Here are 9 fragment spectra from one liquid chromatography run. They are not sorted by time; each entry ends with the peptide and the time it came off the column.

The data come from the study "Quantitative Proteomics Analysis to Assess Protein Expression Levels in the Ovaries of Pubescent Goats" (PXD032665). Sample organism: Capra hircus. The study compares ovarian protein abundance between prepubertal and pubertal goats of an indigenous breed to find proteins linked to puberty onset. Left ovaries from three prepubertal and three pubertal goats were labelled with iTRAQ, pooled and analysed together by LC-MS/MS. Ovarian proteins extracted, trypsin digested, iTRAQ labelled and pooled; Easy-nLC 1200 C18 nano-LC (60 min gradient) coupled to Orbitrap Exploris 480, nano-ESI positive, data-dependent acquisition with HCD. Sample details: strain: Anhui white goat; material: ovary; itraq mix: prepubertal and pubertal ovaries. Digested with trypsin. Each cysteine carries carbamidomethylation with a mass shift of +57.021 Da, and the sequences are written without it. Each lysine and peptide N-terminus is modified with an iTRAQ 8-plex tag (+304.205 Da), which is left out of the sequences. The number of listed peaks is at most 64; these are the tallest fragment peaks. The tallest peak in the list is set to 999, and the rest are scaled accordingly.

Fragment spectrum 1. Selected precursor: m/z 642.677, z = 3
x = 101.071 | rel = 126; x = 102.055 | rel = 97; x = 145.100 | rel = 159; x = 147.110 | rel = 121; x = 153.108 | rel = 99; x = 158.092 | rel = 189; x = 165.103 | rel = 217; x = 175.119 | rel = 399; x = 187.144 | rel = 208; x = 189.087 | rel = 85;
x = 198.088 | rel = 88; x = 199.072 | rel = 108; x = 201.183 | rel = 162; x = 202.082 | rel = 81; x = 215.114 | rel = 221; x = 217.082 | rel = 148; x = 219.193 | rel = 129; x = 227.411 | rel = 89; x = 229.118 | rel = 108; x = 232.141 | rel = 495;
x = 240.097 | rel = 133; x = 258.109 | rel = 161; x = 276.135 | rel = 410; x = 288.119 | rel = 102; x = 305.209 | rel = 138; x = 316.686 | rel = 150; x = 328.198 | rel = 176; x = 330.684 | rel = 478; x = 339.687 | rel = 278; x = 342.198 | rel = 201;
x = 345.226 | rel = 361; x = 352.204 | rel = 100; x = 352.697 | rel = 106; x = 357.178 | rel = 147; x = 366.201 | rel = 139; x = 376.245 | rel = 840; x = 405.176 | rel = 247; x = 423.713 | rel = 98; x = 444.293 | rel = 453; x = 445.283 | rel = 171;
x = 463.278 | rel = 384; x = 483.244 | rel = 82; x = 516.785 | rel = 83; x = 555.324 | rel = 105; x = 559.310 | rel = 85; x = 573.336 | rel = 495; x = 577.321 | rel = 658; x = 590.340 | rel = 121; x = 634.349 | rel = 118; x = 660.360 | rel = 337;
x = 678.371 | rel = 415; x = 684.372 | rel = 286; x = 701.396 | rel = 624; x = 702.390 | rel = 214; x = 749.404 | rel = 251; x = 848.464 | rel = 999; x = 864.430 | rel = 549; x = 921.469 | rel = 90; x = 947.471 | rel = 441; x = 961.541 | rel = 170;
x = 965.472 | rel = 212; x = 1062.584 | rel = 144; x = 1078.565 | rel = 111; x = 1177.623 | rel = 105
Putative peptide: ASNTADTLFQEVLGR - almost certain
Ions assigned:
101.07 Imm-Q
102.06 Imm-E
158.09 y1-NH3
175.12 y1
189.09 int DT-CO
199.07 int DT-H2O
202.08 int SN
215.11 y2-NH3
217.08 int DT
229.12 int EV
232.14 y2
240.10 int QE-H2O
258.11 int QE
276.14 int FQ
288.12 int TAD
305.21 whole tag
328.20 y3-NH3
342.20 y6-H2O 2+
345.23 y3
357.18 int QEV
376.25 b1
405.18 int FQE
444.29 y4
463.28 b2
555.32 y5-H2O
559.31 b3-H2O
573.34 y5
577.32 b3
660.36 b4-H2O
678.37 b4
684.37 y6-NH3
701.40 y6
749.40 b5
848.46 y7
864.43 b6
947.47 b7-H2O
961.54 y8
965.47 b7
1062.58 y9
1078.57 b8
1177.62 y10
Eluted at 56.4 min

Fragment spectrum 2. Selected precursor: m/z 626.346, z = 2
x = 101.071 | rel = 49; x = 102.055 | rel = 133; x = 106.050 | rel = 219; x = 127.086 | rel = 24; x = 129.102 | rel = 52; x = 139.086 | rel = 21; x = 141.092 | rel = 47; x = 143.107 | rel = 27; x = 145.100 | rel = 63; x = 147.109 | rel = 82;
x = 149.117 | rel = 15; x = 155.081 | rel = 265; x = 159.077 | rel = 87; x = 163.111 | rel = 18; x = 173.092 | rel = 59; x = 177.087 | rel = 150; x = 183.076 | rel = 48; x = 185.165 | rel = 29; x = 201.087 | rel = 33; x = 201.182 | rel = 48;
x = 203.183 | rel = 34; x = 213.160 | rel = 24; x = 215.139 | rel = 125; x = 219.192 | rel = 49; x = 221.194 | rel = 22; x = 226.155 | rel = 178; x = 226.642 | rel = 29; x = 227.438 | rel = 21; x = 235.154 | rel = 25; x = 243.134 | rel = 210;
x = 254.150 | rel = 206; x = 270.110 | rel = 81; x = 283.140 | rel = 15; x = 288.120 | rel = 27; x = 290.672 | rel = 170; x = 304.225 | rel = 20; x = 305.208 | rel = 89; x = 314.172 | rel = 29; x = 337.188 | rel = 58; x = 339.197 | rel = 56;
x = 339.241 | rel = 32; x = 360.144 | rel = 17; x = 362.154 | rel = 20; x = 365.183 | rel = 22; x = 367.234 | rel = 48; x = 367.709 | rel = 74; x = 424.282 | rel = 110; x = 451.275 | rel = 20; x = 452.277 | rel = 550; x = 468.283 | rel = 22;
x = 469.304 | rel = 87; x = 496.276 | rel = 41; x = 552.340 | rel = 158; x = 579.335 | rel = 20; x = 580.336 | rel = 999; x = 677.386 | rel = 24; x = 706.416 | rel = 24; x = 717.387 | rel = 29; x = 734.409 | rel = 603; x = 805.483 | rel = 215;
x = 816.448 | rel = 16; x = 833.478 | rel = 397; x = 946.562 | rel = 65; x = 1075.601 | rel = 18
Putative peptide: FQPGVLEAS - almost certain
Ions assigned:
101.07 Imm-Q
102.06 Imm-E
106.05 y1
127.09 int PG-CO
155.08 int PG
159.08 y2-H2O
173.09 int EA-CO
177.09 y2
183.08 int EA-H2O
185.17 int VL-CO
201.09 int EA
213.16 int VL
215.14 int LE-CO
243.13 int LE
254.15 int PGV
283.14 int QPG
288.12 y3-H2O
305.21 whole tag
367.23 int PGVL
424.28 a1
452.28 b1
496.28 int PGVLE
552.34 a2
580.34 b2
677.39 b3
706.42 a4
717.39 b4-NH3
734.41 b4
805.48 a5
816.45 b5-NH3
833.48 b5
946.56 b6
1075.60 b7
Eluted at 44.8 min

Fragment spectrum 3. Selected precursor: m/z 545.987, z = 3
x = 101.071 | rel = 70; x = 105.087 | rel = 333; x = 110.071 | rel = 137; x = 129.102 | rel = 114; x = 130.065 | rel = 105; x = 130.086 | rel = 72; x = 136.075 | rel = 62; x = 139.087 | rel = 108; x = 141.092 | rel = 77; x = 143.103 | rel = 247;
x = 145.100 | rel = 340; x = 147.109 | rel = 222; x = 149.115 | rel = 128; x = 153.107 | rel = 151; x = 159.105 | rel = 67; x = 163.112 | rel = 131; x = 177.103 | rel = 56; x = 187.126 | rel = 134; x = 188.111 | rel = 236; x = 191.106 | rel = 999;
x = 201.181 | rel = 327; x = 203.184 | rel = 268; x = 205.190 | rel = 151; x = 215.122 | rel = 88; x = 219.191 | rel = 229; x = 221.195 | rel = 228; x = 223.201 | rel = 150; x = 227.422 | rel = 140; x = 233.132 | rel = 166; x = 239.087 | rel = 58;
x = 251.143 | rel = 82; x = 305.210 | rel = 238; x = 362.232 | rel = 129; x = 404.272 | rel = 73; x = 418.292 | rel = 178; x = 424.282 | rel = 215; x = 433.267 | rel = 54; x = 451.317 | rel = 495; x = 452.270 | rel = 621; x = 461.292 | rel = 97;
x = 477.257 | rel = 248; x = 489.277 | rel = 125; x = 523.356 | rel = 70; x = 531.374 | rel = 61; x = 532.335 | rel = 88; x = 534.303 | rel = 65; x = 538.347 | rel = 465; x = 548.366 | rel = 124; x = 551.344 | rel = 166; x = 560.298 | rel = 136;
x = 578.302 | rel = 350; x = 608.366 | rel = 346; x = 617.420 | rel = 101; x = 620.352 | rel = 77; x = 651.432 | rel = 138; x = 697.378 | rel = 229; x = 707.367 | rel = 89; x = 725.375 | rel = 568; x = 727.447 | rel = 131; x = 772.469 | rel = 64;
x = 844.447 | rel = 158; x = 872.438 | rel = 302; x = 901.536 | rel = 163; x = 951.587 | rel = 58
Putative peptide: GDTFFIISK - almost certain
Ions assigned:
305.21 whole tag
362.23 b1
451.32 y1
477.26 b2
538.35 y2
560.30 b3-H2O
578.30 b3
651.43 y3
697.38 a4
707.37 b4-H2O
725.38 b4
844.45 a5
872.44 b5
Eluted at 48.6 min

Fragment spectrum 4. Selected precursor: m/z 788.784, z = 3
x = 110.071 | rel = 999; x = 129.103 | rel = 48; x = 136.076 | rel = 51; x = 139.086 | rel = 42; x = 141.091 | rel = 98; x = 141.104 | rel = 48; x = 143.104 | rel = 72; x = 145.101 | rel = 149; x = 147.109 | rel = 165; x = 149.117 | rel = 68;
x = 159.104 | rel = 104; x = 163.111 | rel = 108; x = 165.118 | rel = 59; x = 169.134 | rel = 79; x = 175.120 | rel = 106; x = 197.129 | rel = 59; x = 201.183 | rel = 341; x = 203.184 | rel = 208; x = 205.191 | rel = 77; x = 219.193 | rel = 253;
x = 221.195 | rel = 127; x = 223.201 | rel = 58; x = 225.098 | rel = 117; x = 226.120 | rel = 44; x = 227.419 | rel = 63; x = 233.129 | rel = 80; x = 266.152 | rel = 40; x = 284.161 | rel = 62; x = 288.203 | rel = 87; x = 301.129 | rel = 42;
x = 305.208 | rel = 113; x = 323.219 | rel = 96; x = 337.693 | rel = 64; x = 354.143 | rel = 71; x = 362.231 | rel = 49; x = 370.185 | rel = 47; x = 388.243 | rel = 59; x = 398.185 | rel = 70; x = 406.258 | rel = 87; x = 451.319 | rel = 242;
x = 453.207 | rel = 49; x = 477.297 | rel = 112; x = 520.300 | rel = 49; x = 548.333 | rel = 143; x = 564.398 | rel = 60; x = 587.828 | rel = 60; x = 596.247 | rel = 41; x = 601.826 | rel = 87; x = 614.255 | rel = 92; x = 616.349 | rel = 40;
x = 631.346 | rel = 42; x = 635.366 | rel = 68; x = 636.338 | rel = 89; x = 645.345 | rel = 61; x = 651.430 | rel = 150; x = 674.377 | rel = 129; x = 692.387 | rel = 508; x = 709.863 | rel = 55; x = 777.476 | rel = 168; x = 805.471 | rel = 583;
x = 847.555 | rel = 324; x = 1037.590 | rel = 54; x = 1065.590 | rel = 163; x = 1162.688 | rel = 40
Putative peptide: TAASGIPYHSEVPVSLK - almost certain
Ions assigned:
110.07 Imm-H
136.08 Imm-Y
169.13 int VP-CO
197.13 int VP
225.10 int HS
266.15 int PVS-H2O
284.16 int PVS
301.13 int YH
354.14 int HSE
398.19 int PYH
406.26 b1
451.32 y1
453.21 int HSEV
477.30 b2
548.33 b3
564.40 y2
601.83 b9 2+
614.26 int PYHSE
635.37 b4
636.34 b10-H2O 2+
645.35 b10 2+
651.43 y3
674.38 b5-H2O
692.39 b5
709.86 b11 2+
777.48 a6
805.47 b6
847.56 y5
1037.59 a8
1065.59 b8
1162.69 y8
Eluted at 40.3 min

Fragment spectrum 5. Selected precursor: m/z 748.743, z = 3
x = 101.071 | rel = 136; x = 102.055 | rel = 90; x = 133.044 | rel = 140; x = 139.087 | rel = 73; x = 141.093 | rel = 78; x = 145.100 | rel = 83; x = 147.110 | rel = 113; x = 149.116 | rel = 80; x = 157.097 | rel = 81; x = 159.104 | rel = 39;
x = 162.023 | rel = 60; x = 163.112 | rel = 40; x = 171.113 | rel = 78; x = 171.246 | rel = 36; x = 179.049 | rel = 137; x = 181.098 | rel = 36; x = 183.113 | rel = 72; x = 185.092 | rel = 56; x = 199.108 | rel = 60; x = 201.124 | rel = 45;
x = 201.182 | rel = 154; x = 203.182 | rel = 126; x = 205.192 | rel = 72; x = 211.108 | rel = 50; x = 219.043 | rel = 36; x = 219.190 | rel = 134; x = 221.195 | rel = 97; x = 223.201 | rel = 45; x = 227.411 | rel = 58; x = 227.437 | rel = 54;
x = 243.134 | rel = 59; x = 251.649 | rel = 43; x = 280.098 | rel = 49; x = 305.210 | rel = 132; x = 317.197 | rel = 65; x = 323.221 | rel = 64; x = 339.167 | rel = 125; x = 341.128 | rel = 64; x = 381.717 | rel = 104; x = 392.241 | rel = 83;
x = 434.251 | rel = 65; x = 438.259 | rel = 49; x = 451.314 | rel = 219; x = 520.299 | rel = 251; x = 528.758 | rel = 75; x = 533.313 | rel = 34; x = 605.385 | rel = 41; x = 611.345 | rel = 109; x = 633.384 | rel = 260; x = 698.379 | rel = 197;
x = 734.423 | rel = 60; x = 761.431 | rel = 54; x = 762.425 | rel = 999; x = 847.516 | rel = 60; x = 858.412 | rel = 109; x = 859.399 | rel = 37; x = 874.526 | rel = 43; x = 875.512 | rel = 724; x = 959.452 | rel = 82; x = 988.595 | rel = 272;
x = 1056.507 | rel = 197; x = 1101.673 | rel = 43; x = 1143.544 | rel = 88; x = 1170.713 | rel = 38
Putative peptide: SQLELLISPTCSCK - almost certain
Ions assigned:
101.07 Imm-Q
102.06 Imm-E
133.04 Imm-C(cam)
157.10 int SP-CO
171.11 int PT-CO
181.10 int PT-H2O
185.09 int SP
199.11 int PT
243.13 int LE
305.21 whole tag
392.24 b1
451.31 y1
520.30 b2
528.76 y6 2+
605.39 a3
611.35 y2
633.38 b3
698.38 y3
762.43 b4
847.52 a5
858.41 y4
875.51 b5
959.45 y5
988.60 b6
1056.51 y6
1101.67 b7
1143.54 y7
1170.71 b8-H2O
Eluted at 47.7 min

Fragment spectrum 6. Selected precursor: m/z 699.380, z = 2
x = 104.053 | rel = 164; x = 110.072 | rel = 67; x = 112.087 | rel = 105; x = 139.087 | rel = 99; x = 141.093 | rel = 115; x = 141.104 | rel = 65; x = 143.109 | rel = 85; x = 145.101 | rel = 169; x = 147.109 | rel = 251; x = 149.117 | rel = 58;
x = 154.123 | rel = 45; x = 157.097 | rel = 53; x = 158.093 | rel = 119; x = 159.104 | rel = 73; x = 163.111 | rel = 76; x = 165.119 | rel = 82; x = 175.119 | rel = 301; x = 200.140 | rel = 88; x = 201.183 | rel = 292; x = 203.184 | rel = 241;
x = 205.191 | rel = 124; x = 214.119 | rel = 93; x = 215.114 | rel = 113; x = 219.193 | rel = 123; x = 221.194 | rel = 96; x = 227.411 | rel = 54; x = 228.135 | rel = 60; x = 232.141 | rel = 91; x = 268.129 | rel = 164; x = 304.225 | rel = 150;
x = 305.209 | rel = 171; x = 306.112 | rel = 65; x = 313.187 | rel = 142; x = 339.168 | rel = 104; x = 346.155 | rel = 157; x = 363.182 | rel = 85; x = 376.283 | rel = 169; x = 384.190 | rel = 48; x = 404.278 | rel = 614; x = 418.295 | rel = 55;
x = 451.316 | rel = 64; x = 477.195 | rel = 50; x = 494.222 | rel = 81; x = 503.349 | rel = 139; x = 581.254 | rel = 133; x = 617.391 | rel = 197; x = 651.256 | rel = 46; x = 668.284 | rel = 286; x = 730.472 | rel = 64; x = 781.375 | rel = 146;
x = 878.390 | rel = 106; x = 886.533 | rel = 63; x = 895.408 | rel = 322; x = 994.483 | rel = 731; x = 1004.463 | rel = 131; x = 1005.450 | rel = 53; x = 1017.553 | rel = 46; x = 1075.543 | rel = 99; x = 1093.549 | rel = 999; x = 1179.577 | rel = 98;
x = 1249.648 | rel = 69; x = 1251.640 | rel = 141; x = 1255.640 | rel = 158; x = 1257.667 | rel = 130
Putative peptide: VVNISSMMGR - almost certain
Ions assigned:
104.05 Imm-M
112.09 Imm-R-NH3
158.09 y1-NH3
175.12 y1
200.14 int NI-CO
214.12 int VN
215.11 y2-NH3
228.14 int NI
232.14 y2
306.11 int SSM
346.16 y3-NH3
363.18 y3
376.28 a1
404.28 b1
477.20 y4-NH3
494.22 y4
503.35 b2
581.25 y5
617.39 b3
651.26 y6-NH3
668.28 y6
730.47 b4
781.38 y7
878.39 y8-NH3
886.53 b6-H2O
895.41 y8
994.48 y9
Eluted at 45.3 min

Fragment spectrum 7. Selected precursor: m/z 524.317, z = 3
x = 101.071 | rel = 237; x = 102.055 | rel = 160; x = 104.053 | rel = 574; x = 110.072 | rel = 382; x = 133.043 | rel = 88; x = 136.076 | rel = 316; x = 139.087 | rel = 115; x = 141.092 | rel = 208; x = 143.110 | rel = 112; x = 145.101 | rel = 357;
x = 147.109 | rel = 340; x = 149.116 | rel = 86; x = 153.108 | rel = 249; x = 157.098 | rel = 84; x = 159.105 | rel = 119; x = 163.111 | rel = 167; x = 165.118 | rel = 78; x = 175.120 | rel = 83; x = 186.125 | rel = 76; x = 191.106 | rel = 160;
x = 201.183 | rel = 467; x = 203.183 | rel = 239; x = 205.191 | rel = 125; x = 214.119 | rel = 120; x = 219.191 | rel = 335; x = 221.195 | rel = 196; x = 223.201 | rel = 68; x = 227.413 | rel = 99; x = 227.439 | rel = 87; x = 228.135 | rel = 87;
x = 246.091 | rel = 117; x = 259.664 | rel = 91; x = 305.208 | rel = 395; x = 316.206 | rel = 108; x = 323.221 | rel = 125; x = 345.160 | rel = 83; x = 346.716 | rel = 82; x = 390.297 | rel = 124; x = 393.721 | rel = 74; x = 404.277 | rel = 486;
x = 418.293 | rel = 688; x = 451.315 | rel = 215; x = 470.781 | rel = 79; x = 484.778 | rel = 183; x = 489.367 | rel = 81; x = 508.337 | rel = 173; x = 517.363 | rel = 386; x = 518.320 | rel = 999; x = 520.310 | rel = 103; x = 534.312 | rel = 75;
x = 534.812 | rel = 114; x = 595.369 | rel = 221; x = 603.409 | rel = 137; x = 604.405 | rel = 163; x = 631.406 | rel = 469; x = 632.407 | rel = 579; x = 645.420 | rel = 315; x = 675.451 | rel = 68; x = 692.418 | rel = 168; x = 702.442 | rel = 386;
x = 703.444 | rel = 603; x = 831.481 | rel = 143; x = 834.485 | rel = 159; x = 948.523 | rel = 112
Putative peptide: LVQFSPSGK - almost certain
Ions assigned:
101.07 Imm-Q
346.72 y4 2+
390.30 a1
418.29 b1
451.32 y1
489.37 a2
508.34 y2
517.36 b2
518.32 precursor-H2O 3+
595.37 y3
645.42 b3
692.42 y4
Eluted at 40.1 min

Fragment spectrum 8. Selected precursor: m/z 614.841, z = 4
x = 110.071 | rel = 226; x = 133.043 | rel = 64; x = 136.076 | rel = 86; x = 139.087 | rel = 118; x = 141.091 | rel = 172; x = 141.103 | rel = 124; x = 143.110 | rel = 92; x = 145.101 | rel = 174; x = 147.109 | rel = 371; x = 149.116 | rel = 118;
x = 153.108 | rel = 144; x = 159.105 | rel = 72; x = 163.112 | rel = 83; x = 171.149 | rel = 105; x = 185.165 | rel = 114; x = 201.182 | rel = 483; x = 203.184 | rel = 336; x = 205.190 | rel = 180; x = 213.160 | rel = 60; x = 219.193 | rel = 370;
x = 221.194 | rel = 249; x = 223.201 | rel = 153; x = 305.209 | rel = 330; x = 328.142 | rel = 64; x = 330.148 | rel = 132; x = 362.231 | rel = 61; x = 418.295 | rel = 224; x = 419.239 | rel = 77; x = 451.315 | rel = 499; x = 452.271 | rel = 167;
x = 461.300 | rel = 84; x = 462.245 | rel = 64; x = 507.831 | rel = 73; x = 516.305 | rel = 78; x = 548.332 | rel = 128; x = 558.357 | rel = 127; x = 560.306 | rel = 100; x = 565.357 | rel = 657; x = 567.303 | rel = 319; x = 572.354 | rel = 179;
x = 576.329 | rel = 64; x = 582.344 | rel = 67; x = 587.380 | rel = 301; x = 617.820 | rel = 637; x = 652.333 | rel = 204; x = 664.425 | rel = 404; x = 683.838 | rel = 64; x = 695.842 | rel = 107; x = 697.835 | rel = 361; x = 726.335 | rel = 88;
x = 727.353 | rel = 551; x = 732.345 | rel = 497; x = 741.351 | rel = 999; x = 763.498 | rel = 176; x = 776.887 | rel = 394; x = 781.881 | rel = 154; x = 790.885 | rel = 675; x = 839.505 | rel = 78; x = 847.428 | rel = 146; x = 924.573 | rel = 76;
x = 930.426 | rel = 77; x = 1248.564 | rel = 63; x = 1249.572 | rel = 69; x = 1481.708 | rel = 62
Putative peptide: FDAERPVDCSVIVVNK - almost certain
Ions assigned:
133.04 Imm-C(cam)
185.17 int VI-CO
213.16 int VI
451.32 y1
462.25 b5 2+
548.33 y2-NH3
560.31 b7 2+
565.36 y2
567.30 b2
617.82 b8 2+
664.43 y3
697.84 b9 2+
732.35 b10-H2O 2+
741.35 b10 2+
763.50 y4
781.88 b11-H2O 2+
790.89 b11 2+
847.43 b12 2+
1481.71 b10
Eluted at 41.3 min

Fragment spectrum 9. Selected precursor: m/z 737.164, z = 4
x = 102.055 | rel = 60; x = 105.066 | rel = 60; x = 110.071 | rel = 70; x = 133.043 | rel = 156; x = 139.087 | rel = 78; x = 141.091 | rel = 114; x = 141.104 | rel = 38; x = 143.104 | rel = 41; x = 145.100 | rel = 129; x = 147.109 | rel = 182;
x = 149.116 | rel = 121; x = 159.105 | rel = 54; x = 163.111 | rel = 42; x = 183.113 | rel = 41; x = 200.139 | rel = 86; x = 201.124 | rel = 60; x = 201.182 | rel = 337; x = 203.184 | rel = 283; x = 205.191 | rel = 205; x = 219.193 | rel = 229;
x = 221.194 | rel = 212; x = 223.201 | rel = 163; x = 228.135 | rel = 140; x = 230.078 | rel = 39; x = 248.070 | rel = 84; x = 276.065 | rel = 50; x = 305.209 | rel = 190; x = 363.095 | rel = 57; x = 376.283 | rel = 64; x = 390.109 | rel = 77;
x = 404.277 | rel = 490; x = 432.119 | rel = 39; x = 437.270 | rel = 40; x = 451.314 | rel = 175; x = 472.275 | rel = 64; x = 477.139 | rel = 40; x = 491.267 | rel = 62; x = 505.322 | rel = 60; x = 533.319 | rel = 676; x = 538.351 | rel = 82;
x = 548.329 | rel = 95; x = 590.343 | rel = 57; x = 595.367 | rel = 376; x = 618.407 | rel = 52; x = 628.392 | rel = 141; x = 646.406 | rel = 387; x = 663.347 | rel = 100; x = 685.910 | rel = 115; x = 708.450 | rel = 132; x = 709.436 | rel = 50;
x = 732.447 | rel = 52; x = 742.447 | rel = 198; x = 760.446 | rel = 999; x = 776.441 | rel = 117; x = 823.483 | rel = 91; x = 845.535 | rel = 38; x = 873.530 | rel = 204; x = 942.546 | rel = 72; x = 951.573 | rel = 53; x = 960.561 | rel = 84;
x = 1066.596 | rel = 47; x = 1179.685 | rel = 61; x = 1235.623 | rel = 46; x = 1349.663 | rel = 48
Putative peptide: VELNISCDNLLDKDIGSK - almost certain
Ions assigned:
102.06 Imm-E
133.04 Imm-C(cam)
183.11 int IS-H2O
200.14 int LN-CO
201.12 int IS
228.14 int LN
230.08 int DN
248.07 int SC
276.07 int CD
305.21 whole tag
363.10 int SCD
376.28 a1
390.11 int CDN
404.28 b1
451.31 y1
477.14 int SCDN
505.32 a2
533.32 b2
538.35 y2
548.33 int DK
595.37 y3
618.41 a3
628.39 y6 2+
646.41 b3
685.91 y7 2+
708.45 y4
732.45 a4
742.45 y8 2+
760.45 b4
776.44 int LDKD
823.48 y5
845.54 a5
873.53 b5
942.55 b6-H2O
960.56 b6
1235.62 b8
1349.66 b9
Eluted at 47.3 min